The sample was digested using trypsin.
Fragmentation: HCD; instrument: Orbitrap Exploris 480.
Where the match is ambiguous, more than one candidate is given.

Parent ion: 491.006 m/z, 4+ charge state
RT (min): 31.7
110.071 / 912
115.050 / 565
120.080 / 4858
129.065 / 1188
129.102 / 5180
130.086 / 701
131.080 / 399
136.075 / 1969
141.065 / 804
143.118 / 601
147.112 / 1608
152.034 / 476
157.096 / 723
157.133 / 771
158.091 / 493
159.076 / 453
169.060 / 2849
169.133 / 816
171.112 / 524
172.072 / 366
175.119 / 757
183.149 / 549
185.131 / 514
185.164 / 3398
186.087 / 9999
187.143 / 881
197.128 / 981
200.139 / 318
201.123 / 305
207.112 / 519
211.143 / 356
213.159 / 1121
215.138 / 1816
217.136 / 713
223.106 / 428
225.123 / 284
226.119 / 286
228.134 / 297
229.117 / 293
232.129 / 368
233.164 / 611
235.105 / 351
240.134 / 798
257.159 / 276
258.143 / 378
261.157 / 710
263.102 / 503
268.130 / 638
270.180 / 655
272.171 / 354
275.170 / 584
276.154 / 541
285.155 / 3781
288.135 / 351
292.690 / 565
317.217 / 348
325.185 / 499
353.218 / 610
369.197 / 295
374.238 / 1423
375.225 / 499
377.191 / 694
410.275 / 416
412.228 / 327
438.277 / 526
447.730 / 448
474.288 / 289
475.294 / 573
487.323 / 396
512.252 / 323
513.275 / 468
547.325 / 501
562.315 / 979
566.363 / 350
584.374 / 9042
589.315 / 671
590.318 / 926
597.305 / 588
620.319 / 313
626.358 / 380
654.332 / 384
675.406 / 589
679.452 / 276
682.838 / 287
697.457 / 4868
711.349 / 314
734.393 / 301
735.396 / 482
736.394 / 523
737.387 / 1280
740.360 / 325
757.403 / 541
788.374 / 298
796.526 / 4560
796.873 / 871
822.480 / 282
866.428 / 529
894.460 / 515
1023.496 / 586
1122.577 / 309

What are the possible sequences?
VIGVGGGGGNAVEHMITHGAK (secure)

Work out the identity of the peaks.
y1 147.112
y3 275.170
y4 412.228
y5 513.275
y6 626.358
y7 757.403
y8 894.460
y8++ 447.730
y9 1023.496
y9++ 512.252
y10 1122.577
y11++ 597.305
y12++ 654.332
y13++ 682.838
y14++ 711.349
y17++ 796.873
b2 213.159
b3 270.180
y1-H2O 129.102
y1-NH3 130.086
y2-H2O 200.139
y2-NH3 201.123
y3-H2O 257.159
y3-NH3 258.143
y17-NH3++ 788.374
a2 185.164
immonium H 110.071
Likely co-fragmented peptide: GQVLPIGGLK, charge 2, m/z 491.31; its peaks: b2 186.087, b3 285.155, y3 317.217, y4 374.238, y5 487.323, y6 584.374, y7 697.457, y8 796.526